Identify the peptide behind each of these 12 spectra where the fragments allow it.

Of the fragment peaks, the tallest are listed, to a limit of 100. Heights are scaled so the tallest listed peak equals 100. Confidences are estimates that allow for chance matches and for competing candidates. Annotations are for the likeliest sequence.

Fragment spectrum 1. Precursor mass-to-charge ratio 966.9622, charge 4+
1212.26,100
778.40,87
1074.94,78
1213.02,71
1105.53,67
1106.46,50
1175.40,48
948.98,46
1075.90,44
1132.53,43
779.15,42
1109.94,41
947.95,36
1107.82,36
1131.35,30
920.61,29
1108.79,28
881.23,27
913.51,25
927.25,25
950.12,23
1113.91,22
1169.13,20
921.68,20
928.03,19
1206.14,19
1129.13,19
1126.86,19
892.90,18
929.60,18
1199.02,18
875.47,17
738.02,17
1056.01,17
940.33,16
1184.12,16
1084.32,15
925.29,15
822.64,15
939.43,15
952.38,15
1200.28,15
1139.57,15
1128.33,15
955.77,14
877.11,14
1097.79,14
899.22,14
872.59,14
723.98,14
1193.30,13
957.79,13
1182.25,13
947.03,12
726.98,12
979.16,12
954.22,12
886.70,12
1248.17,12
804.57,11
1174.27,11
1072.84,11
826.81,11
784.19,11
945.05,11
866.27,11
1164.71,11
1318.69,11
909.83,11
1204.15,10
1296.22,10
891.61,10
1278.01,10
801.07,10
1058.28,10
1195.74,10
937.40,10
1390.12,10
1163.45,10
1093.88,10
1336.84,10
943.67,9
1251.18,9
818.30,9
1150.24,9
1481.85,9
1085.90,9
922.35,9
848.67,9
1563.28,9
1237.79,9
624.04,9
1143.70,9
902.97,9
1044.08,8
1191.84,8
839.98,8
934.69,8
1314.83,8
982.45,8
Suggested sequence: unidentified
Measured neutral mass: 3863.820 Da

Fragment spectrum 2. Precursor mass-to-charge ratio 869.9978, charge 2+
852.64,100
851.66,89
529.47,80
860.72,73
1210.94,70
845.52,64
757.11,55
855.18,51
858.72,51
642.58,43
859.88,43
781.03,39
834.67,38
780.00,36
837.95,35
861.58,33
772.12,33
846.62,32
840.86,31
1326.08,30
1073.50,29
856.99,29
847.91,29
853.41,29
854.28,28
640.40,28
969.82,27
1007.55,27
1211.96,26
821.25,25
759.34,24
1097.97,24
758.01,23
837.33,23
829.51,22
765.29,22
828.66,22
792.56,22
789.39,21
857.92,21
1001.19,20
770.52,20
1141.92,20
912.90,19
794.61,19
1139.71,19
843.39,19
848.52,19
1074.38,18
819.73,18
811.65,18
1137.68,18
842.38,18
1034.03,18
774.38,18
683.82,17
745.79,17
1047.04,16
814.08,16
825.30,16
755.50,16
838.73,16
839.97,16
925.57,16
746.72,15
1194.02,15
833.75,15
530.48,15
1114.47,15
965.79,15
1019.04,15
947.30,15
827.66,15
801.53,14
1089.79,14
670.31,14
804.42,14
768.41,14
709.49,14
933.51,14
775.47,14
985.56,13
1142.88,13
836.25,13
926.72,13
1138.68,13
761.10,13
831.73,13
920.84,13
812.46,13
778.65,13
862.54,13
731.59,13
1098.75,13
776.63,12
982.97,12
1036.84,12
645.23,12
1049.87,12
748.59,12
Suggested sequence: not identified
Measured neutral mass: 1737.981 Da

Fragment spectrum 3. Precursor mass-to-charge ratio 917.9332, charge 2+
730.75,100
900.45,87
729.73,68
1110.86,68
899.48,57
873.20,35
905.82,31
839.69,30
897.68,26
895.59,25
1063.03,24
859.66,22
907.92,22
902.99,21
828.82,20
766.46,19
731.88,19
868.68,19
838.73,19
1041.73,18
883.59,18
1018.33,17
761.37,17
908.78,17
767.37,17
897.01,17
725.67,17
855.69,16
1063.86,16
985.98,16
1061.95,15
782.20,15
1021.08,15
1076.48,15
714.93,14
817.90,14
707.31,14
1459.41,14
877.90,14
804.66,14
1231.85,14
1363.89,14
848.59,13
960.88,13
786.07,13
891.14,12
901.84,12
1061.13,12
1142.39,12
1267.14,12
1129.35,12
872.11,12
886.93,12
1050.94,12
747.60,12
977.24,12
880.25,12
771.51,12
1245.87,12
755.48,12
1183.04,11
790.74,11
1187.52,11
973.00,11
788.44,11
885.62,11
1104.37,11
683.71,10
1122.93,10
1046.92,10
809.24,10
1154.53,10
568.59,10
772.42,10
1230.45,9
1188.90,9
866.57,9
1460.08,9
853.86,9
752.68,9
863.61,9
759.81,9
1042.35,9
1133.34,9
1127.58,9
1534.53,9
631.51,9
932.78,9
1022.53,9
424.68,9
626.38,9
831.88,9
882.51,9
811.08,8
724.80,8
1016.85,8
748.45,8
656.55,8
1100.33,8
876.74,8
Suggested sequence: not identified
Measured neutral mass: 1833.852 Da

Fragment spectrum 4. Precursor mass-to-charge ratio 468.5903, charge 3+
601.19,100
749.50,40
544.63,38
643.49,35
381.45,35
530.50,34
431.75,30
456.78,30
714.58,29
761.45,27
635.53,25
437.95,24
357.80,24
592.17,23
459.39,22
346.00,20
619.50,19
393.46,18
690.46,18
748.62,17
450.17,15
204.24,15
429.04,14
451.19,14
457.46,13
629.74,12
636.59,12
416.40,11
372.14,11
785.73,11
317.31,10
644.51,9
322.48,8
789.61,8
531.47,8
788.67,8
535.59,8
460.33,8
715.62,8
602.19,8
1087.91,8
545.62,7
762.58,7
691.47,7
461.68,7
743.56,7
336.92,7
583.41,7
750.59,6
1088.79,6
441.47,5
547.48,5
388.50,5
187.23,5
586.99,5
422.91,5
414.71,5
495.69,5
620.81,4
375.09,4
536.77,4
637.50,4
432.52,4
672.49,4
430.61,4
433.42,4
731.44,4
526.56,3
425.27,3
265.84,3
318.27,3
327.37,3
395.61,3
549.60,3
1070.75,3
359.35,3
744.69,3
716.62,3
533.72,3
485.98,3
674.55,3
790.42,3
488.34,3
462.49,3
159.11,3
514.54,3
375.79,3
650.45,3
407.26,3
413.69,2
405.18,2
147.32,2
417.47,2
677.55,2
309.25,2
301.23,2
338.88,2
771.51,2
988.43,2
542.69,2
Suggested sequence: unidentified
Measured neutral mass: 1402.749 Da

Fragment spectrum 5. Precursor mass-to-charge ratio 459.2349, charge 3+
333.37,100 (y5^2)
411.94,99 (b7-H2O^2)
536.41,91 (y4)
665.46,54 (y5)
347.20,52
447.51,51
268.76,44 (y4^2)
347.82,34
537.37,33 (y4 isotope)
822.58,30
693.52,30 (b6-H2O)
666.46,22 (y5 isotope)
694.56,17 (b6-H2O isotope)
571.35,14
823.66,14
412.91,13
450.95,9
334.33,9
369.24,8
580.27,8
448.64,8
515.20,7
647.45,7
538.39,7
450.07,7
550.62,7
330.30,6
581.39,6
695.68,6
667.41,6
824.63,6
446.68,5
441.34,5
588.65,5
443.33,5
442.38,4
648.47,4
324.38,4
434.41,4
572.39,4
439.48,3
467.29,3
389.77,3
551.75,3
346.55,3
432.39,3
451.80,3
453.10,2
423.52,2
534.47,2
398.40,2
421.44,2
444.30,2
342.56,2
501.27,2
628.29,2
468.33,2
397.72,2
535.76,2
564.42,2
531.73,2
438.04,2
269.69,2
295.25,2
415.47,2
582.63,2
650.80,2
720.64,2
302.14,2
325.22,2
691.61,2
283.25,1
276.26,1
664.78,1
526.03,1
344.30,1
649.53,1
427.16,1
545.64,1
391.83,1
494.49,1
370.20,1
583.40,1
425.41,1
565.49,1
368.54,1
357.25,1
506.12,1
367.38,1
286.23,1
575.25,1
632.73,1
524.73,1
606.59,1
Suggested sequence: EFAHLIEPYEK
Confidence: strong, 90%
Monoisotopic mass: 1374.6820 Da | Precursor mass error: +0.7 ppm | Measured neutral mass: 1374.683 Da

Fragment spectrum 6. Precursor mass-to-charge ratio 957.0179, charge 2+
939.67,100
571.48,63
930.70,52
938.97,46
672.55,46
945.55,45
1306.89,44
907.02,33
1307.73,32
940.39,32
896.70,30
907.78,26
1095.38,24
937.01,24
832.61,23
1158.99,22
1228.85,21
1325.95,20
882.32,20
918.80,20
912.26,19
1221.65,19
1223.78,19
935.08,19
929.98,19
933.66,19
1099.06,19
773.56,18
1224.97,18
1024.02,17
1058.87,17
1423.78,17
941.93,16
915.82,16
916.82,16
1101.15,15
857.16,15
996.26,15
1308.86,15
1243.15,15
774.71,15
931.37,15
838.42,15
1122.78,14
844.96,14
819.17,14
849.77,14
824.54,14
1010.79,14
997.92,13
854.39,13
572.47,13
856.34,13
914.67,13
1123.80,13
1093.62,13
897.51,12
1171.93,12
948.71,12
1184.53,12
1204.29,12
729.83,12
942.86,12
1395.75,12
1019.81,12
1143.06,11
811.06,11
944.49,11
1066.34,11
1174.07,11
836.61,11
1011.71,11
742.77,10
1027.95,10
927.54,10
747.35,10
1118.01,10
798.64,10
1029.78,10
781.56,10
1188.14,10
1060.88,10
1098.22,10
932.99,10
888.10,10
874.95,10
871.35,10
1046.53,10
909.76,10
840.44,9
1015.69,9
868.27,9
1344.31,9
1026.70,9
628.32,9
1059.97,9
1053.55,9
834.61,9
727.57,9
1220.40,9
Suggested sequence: no reliable match
Measured neutral mass: 1912.021 Da

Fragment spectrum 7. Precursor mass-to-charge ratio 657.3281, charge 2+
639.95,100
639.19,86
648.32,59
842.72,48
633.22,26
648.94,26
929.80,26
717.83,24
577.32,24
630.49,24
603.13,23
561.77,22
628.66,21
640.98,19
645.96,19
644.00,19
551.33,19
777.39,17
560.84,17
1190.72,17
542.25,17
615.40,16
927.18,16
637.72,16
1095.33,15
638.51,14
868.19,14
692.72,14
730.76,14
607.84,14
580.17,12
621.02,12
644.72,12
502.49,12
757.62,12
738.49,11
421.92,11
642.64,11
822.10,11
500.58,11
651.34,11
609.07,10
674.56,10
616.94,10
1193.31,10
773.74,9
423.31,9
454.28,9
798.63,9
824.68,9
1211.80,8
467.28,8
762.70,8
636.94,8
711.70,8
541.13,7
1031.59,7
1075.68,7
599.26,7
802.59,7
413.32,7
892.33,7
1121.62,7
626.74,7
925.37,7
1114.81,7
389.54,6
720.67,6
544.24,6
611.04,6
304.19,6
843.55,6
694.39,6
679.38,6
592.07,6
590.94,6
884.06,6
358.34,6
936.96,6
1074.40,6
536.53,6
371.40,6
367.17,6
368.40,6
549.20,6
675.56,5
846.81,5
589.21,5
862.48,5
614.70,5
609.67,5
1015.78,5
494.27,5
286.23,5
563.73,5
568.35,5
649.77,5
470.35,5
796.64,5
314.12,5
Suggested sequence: unidentified
Measured neutral mass: 1312.642 Da

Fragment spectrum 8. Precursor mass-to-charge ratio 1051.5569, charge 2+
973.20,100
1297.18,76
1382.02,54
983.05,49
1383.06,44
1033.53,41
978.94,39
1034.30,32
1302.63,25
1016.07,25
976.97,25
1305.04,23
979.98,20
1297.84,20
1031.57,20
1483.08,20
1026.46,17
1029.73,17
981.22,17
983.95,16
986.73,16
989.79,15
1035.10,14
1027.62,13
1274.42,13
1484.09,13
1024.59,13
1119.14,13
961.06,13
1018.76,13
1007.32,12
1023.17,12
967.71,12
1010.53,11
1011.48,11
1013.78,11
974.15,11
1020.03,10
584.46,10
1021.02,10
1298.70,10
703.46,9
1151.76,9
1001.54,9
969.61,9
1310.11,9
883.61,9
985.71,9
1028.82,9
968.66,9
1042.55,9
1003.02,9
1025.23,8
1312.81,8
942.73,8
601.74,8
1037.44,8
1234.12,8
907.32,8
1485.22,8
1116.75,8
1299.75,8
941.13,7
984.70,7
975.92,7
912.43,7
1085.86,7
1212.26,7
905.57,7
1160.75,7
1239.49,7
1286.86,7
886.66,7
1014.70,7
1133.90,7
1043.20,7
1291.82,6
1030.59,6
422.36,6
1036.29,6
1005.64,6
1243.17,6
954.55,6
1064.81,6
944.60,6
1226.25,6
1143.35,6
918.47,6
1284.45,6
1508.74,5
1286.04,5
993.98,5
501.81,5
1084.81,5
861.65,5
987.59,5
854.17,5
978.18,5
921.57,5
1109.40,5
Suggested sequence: not identified
Measured neutral mass: 2101.099 Da

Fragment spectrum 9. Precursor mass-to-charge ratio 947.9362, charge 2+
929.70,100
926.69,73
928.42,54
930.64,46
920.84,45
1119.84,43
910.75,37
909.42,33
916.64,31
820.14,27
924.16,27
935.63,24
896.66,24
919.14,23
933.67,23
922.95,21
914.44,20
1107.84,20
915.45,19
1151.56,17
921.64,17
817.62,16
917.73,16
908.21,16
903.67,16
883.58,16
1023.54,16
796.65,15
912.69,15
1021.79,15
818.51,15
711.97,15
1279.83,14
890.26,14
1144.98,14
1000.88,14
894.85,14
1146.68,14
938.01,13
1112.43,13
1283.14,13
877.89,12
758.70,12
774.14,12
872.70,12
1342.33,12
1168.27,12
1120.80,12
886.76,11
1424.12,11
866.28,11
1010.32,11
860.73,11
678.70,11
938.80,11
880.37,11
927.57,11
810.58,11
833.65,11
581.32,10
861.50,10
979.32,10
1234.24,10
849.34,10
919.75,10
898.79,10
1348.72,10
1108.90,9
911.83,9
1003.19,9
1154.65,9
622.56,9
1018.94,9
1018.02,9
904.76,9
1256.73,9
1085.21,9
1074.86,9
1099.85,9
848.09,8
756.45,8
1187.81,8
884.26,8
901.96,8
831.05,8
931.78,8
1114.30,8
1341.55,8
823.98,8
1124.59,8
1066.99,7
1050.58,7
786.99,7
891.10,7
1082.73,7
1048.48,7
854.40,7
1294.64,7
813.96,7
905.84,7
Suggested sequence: not identified
Measured neutral mass: 1893.858 Da

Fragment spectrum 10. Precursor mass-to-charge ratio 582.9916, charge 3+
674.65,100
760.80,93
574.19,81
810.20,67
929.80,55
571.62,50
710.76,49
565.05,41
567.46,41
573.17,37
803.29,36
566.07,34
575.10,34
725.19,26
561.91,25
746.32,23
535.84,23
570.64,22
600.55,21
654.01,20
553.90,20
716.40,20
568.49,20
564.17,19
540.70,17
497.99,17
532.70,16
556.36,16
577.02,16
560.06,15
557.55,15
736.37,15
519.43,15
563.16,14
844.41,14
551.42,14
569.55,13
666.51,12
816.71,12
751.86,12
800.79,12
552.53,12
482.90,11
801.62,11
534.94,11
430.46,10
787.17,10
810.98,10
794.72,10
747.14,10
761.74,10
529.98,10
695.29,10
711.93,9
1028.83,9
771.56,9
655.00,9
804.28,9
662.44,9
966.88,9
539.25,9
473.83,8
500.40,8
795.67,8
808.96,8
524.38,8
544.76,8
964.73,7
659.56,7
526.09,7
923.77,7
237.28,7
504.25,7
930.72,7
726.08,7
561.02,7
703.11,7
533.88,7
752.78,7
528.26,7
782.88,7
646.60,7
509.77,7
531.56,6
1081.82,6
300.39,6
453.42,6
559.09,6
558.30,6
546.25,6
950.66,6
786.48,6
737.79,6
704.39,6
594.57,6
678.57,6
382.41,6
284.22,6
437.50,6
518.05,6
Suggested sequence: not identified
Measured neutral mass: 1745.953 Da

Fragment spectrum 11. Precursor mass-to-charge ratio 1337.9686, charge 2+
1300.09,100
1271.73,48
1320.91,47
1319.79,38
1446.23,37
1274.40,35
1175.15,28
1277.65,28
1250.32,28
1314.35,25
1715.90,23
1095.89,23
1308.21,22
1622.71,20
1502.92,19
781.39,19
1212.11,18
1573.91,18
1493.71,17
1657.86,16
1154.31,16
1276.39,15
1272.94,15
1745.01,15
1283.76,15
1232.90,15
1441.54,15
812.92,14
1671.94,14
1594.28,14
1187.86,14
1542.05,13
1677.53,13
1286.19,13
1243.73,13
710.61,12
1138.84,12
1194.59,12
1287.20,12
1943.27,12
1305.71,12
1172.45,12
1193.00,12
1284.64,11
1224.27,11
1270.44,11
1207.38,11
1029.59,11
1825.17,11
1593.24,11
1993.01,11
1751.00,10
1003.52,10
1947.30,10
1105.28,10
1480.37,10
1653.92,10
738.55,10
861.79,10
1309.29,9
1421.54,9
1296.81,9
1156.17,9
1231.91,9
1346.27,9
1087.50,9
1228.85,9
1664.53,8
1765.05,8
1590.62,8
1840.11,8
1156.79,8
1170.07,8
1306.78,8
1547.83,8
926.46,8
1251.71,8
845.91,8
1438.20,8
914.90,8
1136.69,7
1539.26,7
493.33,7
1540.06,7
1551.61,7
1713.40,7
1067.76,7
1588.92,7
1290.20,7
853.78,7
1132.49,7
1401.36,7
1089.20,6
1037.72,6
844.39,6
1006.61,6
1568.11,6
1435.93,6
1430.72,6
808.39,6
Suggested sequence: no confident match
Measured neutral mass: 2673.923 Da

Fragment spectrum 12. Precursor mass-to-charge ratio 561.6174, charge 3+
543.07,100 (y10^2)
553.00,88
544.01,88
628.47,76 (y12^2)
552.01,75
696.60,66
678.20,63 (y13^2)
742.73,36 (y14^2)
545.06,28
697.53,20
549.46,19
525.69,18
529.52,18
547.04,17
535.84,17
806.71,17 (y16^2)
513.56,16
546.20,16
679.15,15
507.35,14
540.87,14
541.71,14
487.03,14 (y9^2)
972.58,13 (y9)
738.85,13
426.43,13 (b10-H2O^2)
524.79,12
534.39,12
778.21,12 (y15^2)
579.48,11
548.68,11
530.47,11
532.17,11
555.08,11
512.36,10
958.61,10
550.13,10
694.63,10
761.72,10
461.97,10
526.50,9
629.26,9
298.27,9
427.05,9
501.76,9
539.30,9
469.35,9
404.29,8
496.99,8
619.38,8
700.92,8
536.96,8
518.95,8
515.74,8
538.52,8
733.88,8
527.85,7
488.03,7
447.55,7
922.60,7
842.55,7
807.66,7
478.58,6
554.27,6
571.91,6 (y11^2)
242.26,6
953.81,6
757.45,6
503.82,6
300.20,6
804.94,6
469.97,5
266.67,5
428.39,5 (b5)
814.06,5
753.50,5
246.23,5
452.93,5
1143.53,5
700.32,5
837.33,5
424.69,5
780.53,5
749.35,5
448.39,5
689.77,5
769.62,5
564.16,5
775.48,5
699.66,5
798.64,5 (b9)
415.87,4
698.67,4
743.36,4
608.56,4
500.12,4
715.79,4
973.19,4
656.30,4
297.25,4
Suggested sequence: AGAEVLGISADGQETHK
Confidence: weak, 45%
Next best: AGAEVIGISADGQETHK (weak, 45%)
The sequence fits with Ile and with Leu.
Measured neutral mass: 1681.830 Da

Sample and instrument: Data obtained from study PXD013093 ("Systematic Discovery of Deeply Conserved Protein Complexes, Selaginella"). The origin of the sample is Selaginella moellendorffii. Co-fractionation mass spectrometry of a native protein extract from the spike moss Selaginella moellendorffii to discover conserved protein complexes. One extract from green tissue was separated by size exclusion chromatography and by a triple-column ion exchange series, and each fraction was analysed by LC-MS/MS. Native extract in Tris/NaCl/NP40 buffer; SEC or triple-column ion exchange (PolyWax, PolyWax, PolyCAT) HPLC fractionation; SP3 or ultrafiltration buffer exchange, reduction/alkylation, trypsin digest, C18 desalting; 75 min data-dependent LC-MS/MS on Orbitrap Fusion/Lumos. The protease here was trypsin. Instrument = Orbitrap Fusion Lumos. The fragment scans are low resolution (about ±0.5 m/z).